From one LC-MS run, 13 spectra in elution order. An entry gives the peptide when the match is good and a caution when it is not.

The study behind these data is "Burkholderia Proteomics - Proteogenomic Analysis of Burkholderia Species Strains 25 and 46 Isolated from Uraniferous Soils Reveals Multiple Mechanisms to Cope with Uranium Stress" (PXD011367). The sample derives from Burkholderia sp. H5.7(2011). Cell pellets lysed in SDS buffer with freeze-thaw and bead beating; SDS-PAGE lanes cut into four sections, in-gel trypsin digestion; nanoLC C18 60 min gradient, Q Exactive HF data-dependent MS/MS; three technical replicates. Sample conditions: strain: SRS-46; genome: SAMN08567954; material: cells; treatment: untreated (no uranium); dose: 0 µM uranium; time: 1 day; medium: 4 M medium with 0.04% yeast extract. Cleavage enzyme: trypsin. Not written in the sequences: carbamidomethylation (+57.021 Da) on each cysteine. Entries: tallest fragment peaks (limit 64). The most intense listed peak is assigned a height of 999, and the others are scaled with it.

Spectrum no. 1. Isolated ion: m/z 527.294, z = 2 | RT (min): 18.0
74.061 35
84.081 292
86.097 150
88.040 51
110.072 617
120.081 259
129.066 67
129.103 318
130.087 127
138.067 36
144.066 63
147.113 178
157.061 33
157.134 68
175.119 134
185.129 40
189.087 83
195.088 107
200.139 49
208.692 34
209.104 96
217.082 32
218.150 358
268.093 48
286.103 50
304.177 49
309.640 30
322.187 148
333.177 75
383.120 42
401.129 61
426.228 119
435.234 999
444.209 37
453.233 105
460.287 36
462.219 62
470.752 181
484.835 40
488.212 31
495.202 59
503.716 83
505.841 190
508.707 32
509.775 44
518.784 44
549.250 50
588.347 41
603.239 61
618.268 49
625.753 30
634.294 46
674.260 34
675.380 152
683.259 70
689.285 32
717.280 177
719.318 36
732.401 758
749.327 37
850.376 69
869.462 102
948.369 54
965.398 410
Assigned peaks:
y1: 175.119
y4: 460.287
y5: 588.347
y6: 675.380
y7: 732.401
y8: 869.462
y8²⁺: 435.234
y9²⁺: 470.752
b2: 185.129
b3: 322.187
y8-H2O²⁺: 426.228
b3-H2O: 304.177
a2: 157.134
p-NH3²⁺: 518.784
int(HG): 195.088
int(AH): 209.104
imm. T: 74.061
imm. L/I: 86.097
imm. H: 110.072
Likeliest peptide: LAHGSQTAIR
Estimated probability: 99%
Lower-ranked matches: none
Share of listed intensity explained: 48%
Backbone bonds with an ion: 7 of 9

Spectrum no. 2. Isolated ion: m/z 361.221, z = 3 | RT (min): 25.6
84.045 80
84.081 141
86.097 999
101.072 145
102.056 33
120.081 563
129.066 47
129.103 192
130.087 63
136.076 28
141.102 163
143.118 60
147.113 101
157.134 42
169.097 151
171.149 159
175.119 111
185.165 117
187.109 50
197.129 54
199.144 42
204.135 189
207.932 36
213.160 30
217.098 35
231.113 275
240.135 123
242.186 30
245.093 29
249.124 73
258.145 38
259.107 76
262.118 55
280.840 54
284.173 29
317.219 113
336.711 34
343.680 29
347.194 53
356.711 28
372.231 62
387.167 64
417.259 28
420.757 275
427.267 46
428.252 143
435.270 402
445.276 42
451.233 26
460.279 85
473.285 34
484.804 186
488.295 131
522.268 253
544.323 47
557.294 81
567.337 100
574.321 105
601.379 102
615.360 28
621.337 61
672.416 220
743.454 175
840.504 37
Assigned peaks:
y1: 147.113
y3: 417.259
y4: 488.295
y5: 601.379
y6: 672.416
y6²⁺: 336.711
y7: 743.454
y7²⁺: 372.231
y8: 840.504
y8²⁺: 420.757
y8³⁺: 280.840
b2: 129.066
y1-H2O: 129.103
y1-NH3: 130.087
a2: 101.072
int(PAA): 240.135
imm. K-NH3: 84.081
imm. L/I: 86.097
Likeliest peptide: AGLPAALANRK
Estimated probability: 99%
Lower-ranked matches: none
Share of listed intensity explained: 40%
Backbone bonds with an ion: 8 of 10
Source protein: Arginine biosynthesis bifunctional protein ArgJ (argJ, A0A8I1AMP2)
Residues: 137-147

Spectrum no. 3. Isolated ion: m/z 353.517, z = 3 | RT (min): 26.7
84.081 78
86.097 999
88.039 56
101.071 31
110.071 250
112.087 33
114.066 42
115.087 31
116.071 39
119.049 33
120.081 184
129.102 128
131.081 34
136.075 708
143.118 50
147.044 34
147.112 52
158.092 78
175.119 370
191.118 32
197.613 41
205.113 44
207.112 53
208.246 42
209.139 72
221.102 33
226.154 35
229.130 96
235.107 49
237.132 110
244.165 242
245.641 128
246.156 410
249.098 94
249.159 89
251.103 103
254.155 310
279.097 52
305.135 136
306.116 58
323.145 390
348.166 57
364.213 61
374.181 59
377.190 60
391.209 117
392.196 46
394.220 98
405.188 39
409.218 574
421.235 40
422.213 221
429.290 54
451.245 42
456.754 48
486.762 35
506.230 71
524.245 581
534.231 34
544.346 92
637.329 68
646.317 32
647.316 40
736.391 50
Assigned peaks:
y1: 175.119
y2: 246.156
y3: 409.218
y3²⁺: 205.113
y4: 524.245
y5: 637.329
y6: 736.391
b3: 323.145
b4: 422.213
y2-NH3: 229.130
y3-H2O: 391.209
y3-NH3: 392.196
y4-H2O: 506.230
b3-H2O: 305.135
b3-NH3: 306.116
b4-NH3: 405.188
a2: 158.092
a4: 394.220
int(YA-CO): 207.112
int(HV-CO): 209.139
int(YA): 235.107
int(HV): 237.132
int(DY-CO): 251.103
int(DY): 279.097
imm. L/I: 86.097
imm. D: 88.039
imm. Q: 101.071
imm. H: 110.071
imm. R-NH3: 112.087
imm. Y: 136.075
Likeliest peptide: GQHVIDYAR
Estimated probability: 99%
Lower-ranked matches: none
Share of listed intensity explained: 71%
Backbone bonds with an ion: 6 of 8
Source protein: Malate synthase G (glcB, A0A102LK76)
Residues: 162-170

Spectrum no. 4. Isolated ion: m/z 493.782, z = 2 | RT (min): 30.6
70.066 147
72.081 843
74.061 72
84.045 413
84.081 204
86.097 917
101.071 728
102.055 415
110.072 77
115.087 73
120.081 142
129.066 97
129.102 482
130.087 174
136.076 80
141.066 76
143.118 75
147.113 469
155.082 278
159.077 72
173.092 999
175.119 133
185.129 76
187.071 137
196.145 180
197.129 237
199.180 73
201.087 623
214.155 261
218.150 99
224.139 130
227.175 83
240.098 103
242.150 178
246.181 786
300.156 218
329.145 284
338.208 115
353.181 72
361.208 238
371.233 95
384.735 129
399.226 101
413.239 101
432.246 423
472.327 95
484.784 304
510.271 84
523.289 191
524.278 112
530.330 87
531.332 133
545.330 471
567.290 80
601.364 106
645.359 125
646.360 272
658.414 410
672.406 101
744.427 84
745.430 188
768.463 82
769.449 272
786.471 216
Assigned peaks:
y1: 147.113
y2: 246.181
y3: 361.208
y4: 432.246
y5: 545.330
y6: 658.414
y7: 786.471
b2: 201.087
b3: 329.145
y1-H2O: 129.102
y1-NH3: 130.087
y7-H2O: 768.463
y7-NH3: 769.449
y7-H2O²⁺: 384.735
a2: 173.092
int(AD-CO): 159.077
int(LA): 185.129
int(AD): 187.071
int(LL-CO): 199.180
int(QL-CO): 214.155
int(LL): 227.175
int(QL): 242.150
int(LAD): 300.156
int(LADV): 399.226
int(LLAD): 413.239
imm. V: 72.081
imm. E-H2O: 84.045
imm. K-NH3: 84.081
imm. L/I: 86.097
imm. Q: 101.071
imm. E: 102.055
Likeliest peptide: AEQLLADVK
Estimated probability: 99%
Lower-ranked matches: none
Share of listed intensity explained: 72%
Backbone bonds with an ion: 7 of 8

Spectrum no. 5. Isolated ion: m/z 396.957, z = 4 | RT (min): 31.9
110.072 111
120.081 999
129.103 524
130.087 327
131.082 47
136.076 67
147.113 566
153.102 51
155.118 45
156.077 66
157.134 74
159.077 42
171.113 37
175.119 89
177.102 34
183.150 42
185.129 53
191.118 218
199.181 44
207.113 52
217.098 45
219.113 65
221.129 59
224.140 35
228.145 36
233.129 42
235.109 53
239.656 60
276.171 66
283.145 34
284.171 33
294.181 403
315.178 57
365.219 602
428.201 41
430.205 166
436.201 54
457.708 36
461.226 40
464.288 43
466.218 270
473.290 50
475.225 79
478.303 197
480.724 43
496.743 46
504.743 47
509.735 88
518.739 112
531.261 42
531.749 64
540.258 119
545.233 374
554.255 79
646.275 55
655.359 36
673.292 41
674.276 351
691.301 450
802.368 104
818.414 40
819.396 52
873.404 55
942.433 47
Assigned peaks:
y1: 147.113
y2: 294.181
y3: 365.219
y4: 478.303
y4²⁺: 239.656
b2: 228.145
b3: 315.178
b4: 430.205
b5: 545.233
b6: 674.276
b7: 802.368
b8²⁺: 475.225
b9²⁺: 518.739
b10²⁺: 554.255
y1-H2O: 129.103
y1-NH3: 130.087
y2-H2O: 276.171
b8-H2O²⁺: 466.218
b9-H2O²⁺: 509.735
a6: 646.275
int(AS-CO): 131.082
int(AL-CO): 157.134
int(AS): 159.077
int(AL): 185.129
int(AF-CO): 191.118
int(FS-CO): 207.113
int(FS-H2O): 217.098
int(AF): 219.113
int(FS): 235.109
imm. F: 120.081
Likeliest peptide: RASDDEKFSALAFK
Estimated probability: 99%
Lower-ranked matches: none
Share of listed intensity explained: 74%
Backbone bonds with an ion: 12 of 13
Source protein: Elongation factor G (fusA, A0A2S8I1P6)
Residues: 308-321

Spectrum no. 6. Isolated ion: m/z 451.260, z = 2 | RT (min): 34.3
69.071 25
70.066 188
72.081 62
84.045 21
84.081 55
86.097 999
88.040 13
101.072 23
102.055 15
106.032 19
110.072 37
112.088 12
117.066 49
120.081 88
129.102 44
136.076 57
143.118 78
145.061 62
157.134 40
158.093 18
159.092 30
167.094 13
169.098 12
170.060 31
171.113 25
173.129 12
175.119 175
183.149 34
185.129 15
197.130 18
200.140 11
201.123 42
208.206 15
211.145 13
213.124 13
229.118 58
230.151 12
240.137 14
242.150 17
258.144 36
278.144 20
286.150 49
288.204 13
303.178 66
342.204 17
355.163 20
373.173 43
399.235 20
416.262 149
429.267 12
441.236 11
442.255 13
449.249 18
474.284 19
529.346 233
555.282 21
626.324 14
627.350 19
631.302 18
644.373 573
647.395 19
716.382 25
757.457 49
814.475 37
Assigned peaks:
y1: 175.119
y2: 303.178
y3: 416.262
y4: 529.346
y5: 644.373
y6: 757.457
y7: 814.475
b2: 145.061
b3: 258.144
b4: 373.173
y1-NH3: 158.093
y2-NH3: 286.150
y3-NH3: 399.235
y5-NH3: 627.350
b3-H2O: 240.137
b4-H2O: 355.163
a2: 117.066
a3: 230.151
p-H2O²⁺: 442.255
int(GI-CO): 143.118
int(GI): 171.113
int(ID-CO): 201.123
int(ID): 229.118
int(LQ): 242.150
int(IDL): 342.204
imm. Q-NH3: 84.045
imm. L/I: 86.097
imm. D: 88.040
imm. Q: 101.072
imm. R-NH3: 112.088
Likeliest peptide: SGIDLLQR
Estimated probability: 99%
Lower-ranked matches: none
Share of listed intensity explained: 74%
Backbone bonds with an ion: 7 of 7

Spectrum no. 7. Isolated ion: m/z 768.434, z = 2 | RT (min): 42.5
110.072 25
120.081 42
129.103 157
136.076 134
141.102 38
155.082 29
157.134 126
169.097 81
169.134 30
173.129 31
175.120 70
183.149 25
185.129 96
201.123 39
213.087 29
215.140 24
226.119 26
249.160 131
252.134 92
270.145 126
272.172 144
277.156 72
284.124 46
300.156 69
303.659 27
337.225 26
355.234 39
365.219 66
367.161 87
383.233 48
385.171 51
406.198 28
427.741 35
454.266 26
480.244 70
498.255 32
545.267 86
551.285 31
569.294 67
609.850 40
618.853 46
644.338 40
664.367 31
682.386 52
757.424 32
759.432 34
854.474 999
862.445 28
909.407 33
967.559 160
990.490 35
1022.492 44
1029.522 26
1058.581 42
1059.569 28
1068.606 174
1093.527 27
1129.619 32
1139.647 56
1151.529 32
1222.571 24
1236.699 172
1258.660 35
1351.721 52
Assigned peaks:
y1: 175.120
y2: 272.172
y5: 545.267
y6: 644.338
y7: 757.424
y8: 854.474
y8²⁺: 427.741
y9: 967.559
y10: 1068.606
y11: 1139.647
y12: 1236.699
y12²⁺: 618.853
y13: 1351.721
b2: 185.129
b3: 300.156
b6: 569.294
y12-H2O²⁺: 609.850
b6-H2O: 551.285
b7-H2O: 664.367
a2: 157.134
int(PA-CO): 141.102
int(PA): 169.097
int(DP): 213.087
int(TL): 215.140
int(PAT-H2O): 252.134
int(PAT): 270.145
int(DPA): 284.124
int(DPAT): 385.171
int(PLVSG): 454.266
Likeliest peptide: AIDPATLPLVSGEPR
Estimated probability: 80%
Lower-ranked matches: ALDPATLPLVSGEPR (prob. 10%)

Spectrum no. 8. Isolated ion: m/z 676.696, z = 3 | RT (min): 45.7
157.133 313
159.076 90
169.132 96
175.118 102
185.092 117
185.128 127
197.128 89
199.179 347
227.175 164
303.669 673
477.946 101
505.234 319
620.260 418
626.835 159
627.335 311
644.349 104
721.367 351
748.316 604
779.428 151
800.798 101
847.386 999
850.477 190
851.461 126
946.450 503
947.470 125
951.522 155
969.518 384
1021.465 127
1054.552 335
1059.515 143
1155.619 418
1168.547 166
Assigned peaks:
y1: 175.118
y4: 505.234
y5: 620.260
y6: 748.316
y7: 847.386
y8: 946.450
b2: 227.175
b10-H2O: 951.522
a2: 199.179
int(LA-CO): 157.133
int(AS): 159.076
int(LA): 185.128
Likeliest peptide: LLAGISQASQIVVQDSENR
Estimated probability: 90%
Lower-ranked matches: none
Share of listed intensity explained: 49%
Backbone bonds with an ion: 7 of 18

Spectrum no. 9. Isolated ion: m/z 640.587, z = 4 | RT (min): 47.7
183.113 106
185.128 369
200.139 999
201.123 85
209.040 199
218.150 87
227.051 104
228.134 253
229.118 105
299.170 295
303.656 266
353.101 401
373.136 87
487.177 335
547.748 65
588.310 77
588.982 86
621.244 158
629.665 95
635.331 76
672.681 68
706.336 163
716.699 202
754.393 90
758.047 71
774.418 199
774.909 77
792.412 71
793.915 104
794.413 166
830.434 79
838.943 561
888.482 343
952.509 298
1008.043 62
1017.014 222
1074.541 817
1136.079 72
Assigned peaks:
y2: 218.150
y7: 706.336
y14²⁺: 774.418
y15²⁺: 838.943
y16²⁺: 888.482
y17²⁺: 952.509
y17³⁺: 635.331
y18²⁺: 1017.014
y19²⁺: 1074.541
y19³⁺: 716.699
y20³⁺: 754.393
y21³⁺: 792.412
b2: 185.128
b3: 299.170
y2-H2O: 200.139
y2-NH3: 201.123
y15-NH3²⁺: 830.434
int(IN): 228.134
int(ID): 229.118
int(DEQ): 373.136
Likeliest peptide: AINIDEQVETLRTELKNTGSEAK
Estimated probability: 90%
Lower-ranked matches: none
Share of listed intensity explained: 68%
Backbone bonds with an ion: 10 of 22

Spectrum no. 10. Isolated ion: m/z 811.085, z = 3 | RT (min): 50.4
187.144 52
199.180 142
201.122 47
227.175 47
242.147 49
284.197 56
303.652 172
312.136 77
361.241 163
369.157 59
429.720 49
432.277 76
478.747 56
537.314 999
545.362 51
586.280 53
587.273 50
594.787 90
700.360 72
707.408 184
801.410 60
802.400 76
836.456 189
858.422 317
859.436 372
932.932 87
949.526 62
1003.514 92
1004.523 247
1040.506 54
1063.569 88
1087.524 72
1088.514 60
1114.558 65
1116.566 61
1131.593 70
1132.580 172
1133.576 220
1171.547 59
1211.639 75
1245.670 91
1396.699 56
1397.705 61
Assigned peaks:
y3: 361.241
y4: 432.277
y5: 545.362
y9: 1003.514
y10: 1131.593
b5: 587.273
b6: 700.360
b7: 801.410
b8: 858.422
b8²⁺: 429.720
y10-NH3: 1114.558
Likeliest peptide: VSRDEITGPMTLQDDDILATIK
Estimated probability: 90%
Lower-ranked matches: none
Share of listed intensity explained: 20%
Backbone bonds with an ion: 9 of 21
Source protein: DNA-directed RNA polymerase subunit beta (rpoB, A0A2S8I1E8)
Residues: 415-436

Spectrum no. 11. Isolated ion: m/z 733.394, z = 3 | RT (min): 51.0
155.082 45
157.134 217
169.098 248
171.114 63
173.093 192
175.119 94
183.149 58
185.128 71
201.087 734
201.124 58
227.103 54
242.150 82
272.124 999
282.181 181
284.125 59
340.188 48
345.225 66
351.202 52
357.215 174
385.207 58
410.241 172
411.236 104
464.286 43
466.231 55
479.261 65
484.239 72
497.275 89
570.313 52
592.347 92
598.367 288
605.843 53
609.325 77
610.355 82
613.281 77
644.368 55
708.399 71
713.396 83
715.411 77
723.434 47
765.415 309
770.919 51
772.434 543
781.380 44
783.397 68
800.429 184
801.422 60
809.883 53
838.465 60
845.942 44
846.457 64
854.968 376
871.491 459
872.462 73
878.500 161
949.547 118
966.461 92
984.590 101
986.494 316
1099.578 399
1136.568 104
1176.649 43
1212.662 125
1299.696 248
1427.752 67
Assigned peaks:
y5: 609.325
y6: 708.399
y7: 765.415
y8: 878.500
y9: 949.547
y12: 1176.649
y17²⁺: 801.422
b2: 171.114
b8: 783.397
b13: 1136.568
Likeliest peptide: VAPISEGEPAAGGLAIGVYDALK
Estimated probability: 90%
Lower-ranked matches: none
Share of listed intensity explained: 11%
Backbone bonds with an ion: 10 of 22

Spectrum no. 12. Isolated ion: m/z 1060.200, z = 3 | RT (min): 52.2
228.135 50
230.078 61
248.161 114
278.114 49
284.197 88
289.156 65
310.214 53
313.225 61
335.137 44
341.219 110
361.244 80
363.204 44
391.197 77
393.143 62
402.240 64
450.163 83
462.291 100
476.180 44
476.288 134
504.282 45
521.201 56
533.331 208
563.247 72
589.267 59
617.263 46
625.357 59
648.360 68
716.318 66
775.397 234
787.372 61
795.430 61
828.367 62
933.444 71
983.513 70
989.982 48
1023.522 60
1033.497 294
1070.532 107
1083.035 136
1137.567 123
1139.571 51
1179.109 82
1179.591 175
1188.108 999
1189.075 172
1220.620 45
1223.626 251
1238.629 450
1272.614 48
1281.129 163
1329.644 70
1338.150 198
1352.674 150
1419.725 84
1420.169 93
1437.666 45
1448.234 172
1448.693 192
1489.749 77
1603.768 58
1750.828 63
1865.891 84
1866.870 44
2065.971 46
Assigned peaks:
y2: 248.161
y3: 361.244
y4: 462.291
y5: 533.331
y6: 648.360
y7: 795.430
y9: 983.513
y10: 1070.532
y12: 1238.629
y13: 1352.674
y14: 1489.749
y15: 1603.768
y16: 1750.828
y17: 1865.891
y17²⁺: 933.444
y18²⁺: 989.982
y19: 2065.971
y19²⁺: 1033.497
y20²⁺: 1083.035
y21²⁺: 1139.571
y22²⁺: 1188.108
y23²⁺: 1223.626
y24²⁺: 1281.129
y25²⁺: 1338.150
b3: 284.197
b4: 341.219
b5: 504.282
y12-H2O: 1220.620
y22-H2O²⁺: 1179.109
y22-NH3²⁺: 1179.591
y24-NH3²⁺: 1272.614
y25-NH3²⁺: 1329.644
b7-NH3: 716.318
b8-NH3: 787.372
a4: 313.225
a5: 476.288
int(ND): 230.078
int(YN): 278.114
int(PLV): 310.214
int(GYN): 335.137
int(YND): 393.143
int(GYND): 450.163
int(PLVSID): 625.357
Likeliest peptide: GILGYNDAPLVSIDFNHNPASSTFDATLTK
Estimated probability: 99%
Lower-ranked matches: none
Share of listed intensity explained: 74%
Backbone bonds with an ion: 24 of 29

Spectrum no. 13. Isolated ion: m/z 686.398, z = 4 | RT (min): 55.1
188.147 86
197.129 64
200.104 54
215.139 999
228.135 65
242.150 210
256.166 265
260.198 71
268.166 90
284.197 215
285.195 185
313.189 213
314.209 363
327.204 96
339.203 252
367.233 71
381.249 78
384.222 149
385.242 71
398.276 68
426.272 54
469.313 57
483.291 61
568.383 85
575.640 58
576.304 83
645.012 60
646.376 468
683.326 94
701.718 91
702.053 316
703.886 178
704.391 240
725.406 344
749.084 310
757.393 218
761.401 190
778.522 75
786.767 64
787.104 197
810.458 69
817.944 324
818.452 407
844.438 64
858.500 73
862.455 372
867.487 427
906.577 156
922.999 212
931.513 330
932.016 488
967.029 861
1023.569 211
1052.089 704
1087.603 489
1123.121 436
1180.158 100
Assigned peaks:
y10²⁺: 646.376
y11²⁺: 703.886
y12²⁺: 761.401
y13²⁺: 817.944
y14²⁺: 867.487
y15²⁺: 931.513
y16²⁺: 967.029
y16³⁺: 645.012
y17²⁺: 1023.569
y18²⁺: 1052.089
y18³⁺: 701.718
y19²⁺: 1087.603
y19³⁺: 725.406
y20²⁺: 1123.121
y20³⁺: 749.084
y21³⁺: 786.767
y22³⁺: 810.458
b2: 215.139
b3: 314.209
b4: 385.242
y15-NH3²⁺: 922.999
b2-H2O: 197.129
b4-H2O: 367.233
int(AQ): 200.104
int(QV): 228.135
int(AGL): 242.150
int(ALA): 256.166
int(LVA): 284.197
int(LAQ): 313.189
int(ALAA): 327.204
y11²⁺ iso1: 704.391
y13²⁺ iso1: 818.452
y15²⁺ iso1: 932.016
Likeliest peptide: TLVALAAGLAQVLDDKRYNEIIVTR
Estimated probability: 99%
Lower-ranked matches: none
Share of listed intensity explained: 76%
Backbone bonds with an ion: 14 of 24